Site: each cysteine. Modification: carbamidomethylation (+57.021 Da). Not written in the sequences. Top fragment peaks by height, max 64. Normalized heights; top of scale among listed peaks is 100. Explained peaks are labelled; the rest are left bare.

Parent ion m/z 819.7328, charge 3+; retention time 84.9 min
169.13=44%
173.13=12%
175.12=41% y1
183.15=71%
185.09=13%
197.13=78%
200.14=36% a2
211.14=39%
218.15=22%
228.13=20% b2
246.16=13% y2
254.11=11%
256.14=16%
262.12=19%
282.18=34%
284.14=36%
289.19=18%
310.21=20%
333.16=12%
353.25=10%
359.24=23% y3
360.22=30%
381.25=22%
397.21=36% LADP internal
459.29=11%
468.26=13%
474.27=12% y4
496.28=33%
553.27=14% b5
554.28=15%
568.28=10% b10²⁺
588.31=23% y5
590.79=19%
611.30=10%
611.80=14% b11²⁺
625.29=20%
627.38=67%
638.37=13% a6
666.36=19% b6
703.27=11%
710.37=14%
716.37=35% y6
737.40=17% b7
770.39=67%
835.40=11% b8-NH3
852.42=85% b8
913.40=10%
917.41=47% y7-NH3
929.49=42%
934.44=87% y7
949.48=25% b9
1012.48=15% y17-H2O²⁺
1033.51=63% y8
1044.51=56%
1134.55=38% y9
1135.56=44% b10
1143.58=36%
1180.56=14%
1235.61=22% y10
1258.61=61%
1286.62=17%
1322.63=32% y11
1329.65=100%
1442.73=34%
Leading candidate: NLSTHLADPWSTTVW(+31.99)QNDLAR
Chance of being right: 90%
Modified residues: dioxidation on W15; Precursor error: +1.8 ppm; Bonds covered: 17 of 20; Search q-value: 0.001; Source protein: Chlorophyll a-b binding protein, chloroplastic (LhcI-1, Q75VZ0); Position in protein: 243-263; Order taken from the database: N1-L2, S3-H5

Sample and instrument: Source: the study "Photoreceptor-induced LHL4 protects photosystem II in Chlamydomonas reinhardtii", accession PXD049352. This sample is of Chlamydomonas reinhardtii origin. Mildly lysed cells crosslinked with DMTMM, thylakoids purified and separated by BN-PAGE; LHL4 bands excised, re-crosslinked, in-gel digested; 180 min LC gradient, Orbitrap Exploris 480, stepped HCD, charge 3-8. Protein cleavage by trypsin. What were the spectra measured on? Orbitrap Exploris 480.